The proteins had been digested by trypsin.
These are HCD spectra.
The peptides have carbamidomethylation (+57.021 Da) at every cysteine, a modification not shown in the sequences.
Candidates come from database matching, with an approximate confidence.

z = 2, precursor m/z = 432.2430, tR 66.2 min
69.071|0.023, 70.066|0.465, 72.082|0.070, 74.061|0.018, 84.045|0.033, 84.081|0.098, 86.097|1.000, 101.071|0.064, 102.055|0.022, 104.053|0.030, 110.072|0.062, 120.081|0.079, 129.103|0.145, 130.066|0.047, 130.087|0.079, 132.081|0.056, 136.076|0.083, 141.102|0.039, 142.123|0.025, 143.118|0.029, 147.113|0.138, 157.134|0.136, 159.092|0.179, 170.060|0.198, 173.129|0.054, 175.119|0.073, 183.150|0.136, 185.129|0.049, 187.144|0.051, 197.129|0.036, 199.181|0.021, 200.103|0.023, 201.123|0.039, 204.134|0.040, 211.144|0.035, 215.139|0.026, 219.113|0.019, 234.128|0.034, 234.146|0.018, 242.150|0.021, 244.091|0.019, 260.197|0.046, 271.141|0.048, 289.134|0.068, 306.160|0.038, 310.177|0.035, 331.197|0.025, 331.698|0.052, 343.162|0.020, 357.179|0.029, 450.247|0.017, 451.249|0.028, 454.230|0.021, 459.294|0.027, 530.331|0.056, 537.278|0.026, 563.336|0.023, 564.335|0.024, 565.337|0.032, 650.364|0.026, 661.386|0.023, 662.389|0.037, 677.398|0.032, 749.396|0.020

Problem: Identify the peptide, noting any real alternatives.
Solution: WFAAQLK
Reliability: almost certain, 99%

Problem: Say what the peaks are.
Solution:
84.045 Imm-Q-NH3
84.081 Imm-K-NH3
86.097 Imm-L/I
101.071 Imm-Q
120.081 Imm-F
129.103 y1-H2O
130.087 y1-NH3
147.113 y1
159.092 Imm-W
260.197 y2
271.141 internal AAQ
306.160 a2
459.294 y4
530.331 y5
677.398 y6

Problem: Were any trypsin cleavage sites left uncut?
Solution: No.